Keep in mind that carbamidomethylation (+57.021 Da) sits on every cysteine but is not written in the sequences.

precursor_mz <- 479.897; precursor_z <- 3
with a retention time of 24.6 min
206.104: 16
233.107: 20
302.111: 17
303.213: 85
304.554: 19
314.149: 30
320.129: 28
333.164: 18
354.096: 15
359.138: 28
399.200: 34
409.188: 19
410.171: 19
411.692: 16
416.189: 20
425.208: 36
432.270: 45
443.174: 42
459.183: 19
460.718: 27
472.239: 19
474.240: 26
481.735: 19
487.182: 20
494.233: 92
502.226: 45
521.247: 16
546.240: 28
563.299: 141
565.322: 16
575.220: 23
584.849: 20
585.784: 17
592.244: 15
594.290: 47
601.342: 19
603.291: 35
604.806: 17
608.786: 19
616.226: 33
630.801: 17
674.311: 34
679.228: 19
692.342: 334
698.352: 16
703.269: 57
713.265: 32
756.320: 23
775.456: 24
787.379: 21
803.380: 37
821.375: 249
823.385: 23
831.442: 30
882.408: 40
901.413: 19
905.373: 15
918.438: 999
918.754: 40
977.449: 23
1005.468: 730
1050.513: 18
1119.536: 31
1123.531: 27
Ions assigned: 303.213 [y2 +KR], 563.299 [y4 +ME], 692.342 [y5 +E], 821.375 [y6 +E], 918.438 [y7 +P], 1005.468 [y8 +S], 603.291 [y10(2+) +SI], 320.129 [b3 +TMS], 803.380 [y6-H2O], 901.413 [y7-NH3], 494.233 [y8-H2O(2+)], 594.290 [y10-H2O(2+)], 616.226 [PEEME internal]
Assignment: TMSISPEEMEKR (almost certain)
PTMs: none
Theoretical neutral mass: 1436.6640 Da
Explained intensity: 69%
Bond coverage: 8 of 11
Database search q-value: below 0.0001
Protein: KDO2-lipid IV(A) lauroyltransferase (SAMN05444388_11431, A0A1M5UKN0)
Position in protein: 83-94
Observed mass: 1436.669 Da

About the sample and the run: Origin (species): Flavobacterium johnsoniae. Digestion was done with trypsin. Instrument = timsTOF Pro.